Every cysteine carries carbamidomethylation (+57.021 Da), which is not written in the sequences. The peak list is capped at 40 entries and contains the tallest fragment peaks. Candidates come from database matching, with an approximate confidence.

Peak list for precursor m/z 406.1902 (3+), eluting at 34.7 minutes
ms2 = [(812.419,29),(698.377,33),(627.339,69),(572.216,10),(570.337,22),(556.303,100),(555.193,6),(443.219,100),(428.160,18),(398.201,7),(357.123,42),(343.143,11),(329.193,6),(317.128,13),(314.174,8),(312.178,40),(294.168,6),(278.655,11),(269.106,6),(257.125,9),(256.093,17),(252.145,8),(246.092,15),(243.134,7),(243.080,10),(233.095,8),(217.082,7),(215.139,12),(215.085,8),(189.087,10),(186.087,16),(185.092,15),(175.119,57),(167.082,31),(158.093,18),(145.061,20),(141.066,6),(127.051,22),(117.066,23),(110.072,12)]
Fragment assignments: 175.119 is y1+ +R | 312.178 is y2+ +H | 443.219 is y3+ +M | 556.303 is y4+ +L | 278.655 is y4++ | 627.339 is y5+ +A | 314.174 is y5++ | 698.377 is y6+ +A | 812.419 is y7+ +N | 145.061 is b2+ +GS | 158.093 is y1-NH3+ | 294.168 is y2-H2O+ | 398.201 is y7-NH3++ | 127.051 is b2-H2O+ | 256.093 is b3-H2O+ | 572.216 is b6-H2O+ | 117.066 is a2+ | 186.087 is internal NA | 189.087 is internal SE-CO | 217.082 is internal SE | 246.092 is internal MN | 257.125 is internal NAA | 269.106 is internal MH | 317.128 is internal MNA | 110.072 is H immonium
Rank 1: GSEMNAALMHR, 99%
Mods: none; Elemental formula: C48H81N17O16S2; Intensity explained: 76%; Bond coverage: 8 of 10; Protein: GRB2-related adapter protein 2 (GRAP2, O75791)

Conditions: Species sampled: Homo sapiens. Fragment ions were generated by HCD.